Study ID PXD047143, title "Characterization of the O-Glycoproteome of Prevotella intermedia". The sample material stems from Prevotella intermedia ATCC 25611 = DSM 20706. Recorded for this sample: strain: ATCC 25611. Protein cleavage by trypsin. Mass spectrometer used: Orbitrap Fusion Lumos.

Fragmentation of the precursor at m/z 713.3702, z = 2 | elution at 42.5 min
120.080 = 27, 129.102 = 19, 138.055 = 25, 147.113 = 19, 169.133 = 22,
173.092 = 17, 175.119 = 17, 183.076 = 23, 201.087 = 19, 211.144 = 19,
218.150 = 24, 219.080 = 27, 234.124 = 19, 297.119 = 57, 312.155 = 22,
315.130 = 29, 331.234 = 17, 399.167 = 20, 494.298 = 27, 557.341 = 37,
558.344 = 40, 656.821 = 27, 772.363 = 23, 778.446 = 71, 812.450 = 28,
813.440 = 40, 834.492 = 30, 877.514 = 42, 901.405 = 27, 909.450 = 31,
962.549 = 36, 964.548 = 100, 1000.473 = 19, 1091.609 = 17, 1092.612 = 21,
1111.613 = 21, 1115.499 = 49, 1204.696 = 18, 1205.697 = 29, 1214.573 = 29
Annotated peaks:
147.113  y1 +K
218.150  y2 +A
331.234  y3 +I
494.298  y4 +Y
778.446  y7 +GNI
877.514  y8 +V
964.548  y9 +S
1111.613  y10 +F
201.087  b2 +EA
315.130  b3 +N
129.102  y1-H2O
183.076  b2-H2O
297.119  b3-H2O
173.092  a2
120.080  Imm-F
Possible identities: {"EANFSVGNIYIAK": "near certain, 99%"}
Modifications: none
Explained intensity: 43%
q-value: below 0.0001
Measured neutral mass: 1424.726 Da
Order not fixed by the main ion series: E1-A2, G7-I9
Probable co-eluting peptide: IPVDVEYASEFR (2+), giving y1 175.119, b2 211.144, y6 772.363, y7 901.405, y8 1000.473, y9 1115.499, y10 1214.573